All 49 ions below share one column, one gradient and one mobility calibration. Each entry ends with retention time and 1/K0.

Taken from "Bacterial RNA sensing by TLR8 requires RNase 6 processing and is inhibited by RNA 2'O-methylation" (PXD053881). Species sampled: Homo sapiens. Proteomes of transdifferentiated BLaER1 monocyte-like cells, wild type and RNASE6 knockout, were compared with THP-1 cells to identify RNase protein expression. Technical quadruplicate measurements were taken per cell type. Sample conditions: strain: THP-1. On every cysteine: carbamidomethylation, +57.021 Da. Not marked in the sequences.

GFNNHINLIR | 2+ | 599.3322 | 34.7 min | 0.918
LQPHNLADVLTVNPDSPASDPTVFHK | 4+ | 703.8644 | 69.7 min | 0.944
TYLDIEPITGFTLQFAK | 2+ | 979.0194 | 90.1 min | 1.168
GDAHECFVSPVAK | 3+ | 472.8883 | 22.9 min | 0.765
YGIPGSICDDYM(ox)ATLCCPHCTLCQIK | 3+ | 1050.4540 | 71.4 min | 1.034
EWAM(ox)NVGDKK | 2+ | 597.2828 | 9.3 min | 0.906
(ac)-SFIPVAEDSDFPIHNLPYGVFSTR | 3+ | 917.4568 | 92.0 min | 1.011
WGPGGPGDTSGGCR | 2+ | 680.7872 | 18.9 min | 0.915
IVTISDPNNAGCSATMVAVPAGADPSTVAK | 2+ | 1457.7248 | 68.0 min | 1.429
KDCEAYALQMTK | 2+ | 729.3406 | 26.9 min | 0.985
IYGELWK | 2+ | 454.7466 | 46.6 min | 0.763
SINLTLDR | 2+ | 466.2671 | 35.1 min | 0.808
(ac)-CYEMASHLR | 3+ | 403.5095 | 34.4 min | 0.740
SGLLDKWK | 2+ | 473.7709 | 34.5 min | 0.824
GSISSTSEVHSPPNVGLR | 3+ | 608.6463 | 33.8 min | 0.840
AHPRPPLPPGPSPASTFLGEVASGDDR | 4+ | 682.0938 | 70.1 min | 0.850
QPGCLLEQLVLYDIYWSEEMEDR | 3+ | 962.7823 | 95.3 min | 1.131
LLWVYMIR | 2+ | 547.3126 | 82.4 min | 0.876
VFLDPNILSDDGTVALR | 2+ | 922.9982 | 84.1 min | 1.130
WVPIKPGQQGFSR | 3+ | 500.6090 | 38.9 min | 0.809
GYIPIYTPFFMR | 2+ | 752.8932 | 87.8 min | 1.026
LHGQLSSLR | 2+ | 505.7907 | 12.0 min | 0.850
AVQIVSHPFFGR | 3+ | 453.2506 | 49.9 min | 0.801
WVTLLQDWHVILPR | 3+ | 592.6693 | 87.7 min | 0.915
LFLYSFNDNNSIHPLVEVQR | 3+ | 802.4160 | 78.6 min | 0.925
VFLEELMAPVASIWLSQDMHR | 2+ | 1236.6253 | 95.1 min | 1.497
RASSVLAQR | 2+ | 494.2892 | 6.6 min | 0.828
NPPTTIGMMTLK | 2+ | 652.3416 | 57.1 min | 0.928
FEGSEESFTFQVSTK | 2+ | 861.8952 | 61.1 min | 1.053
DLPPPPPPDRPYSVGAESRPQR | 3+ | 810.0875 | 35.8 min | 0.968
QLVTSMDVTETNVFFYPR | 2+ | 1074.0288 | 83.5 min | 1.205
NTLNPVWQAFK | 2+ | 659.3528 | 69.0 min | 0.938
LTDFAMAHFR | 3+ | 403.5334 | 47.0 min | 0.744
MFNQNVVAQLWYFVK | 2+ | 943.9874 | 91.9 min | 1.145
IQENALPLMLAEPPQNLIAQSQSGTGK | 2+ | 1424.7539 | 86.0 min | 1.404
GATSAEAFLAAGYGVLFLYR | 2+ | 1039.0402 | 93.6 min | 1.199
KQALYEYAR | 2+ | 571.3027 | 14.9 min | 0.917
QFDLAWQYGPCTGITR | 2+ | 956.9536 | 76.4 min | 1.118
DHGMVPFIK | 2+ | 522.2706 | 46.2 min | 0.857
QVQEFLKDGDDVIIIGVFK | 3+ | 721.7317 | 83.8 min | 0.977
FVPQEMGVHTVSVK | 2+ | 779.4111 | 40.9 min | 1.064
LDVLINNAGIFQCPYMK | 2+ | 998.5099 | 83.3 min | 1.163
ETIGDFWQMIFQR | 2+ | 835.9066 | 94.4 min | 1.058
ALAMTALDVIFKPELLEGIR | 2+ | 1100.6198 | 92.0 min | 1.357
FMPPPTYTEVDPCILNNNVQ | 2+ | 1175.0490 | 81.9 min | 1.257
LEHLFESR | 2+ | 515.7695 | 21.7 min | 0.866
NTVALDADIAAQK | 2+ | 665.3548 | 39.3 min | 0.947
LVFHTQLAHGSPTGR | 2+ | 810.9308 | 25.2 min | 1.082
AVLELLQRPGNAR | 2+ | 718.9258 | 45.9 min | 1.006